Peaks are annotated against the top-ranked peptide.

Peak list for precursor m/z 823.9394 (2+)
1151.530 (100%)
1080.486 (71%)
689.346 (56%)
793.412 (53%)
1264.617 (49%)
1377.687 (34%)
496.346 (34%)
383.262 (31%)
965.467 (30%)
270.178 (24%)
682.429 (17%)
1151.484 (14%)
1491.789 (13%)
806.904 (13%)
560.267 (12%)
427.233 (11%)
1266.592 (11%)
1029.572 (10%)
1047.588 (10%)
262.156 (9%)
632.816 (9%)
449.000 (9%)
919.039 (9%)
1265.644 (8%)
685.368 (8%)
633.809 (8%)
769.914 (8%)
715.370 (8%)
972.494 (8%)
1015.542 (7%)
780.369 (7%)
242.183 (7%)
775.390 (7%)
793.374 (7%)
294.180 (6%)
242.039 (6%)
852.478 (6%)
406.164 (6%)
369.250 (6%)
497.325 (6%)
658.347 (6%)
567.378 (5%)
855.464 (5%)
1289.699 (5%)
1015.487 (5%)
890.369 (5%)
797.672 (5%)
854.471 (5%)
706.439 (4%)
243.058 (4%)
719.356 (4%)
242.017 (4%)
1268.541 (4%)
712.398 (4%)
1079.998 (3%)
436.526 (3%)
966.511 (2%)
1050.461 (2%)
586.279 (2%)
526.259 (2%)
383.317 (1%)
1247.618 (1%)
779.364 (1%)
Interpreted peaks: {"262.156": "y2", "793.412": "y7", "965.467": "y9", "1080.486": "y10", "1151.530": "y11", "1264.617": "y12", "632.816": "y12++", "1377.687": "y13", "689.346": "y13++", "270.178": "b2", "383.262": "b3", "496.346": "b4", "567.378": "b5", "854.471": "b8", "775.390": "y7-H2O", "242.183": "a2"}
Ranking:
1) [Carbamidomethyl]-VLILADGDPSSFLSR (0.70)
2) something else (0.30)
Neutral mass: 1645.864 Da

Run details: Sample origin: Mus musculus. The sample: method: nanoLC-MS/MS, timsTOF Pro. Proteins were proteolysed with trypsin.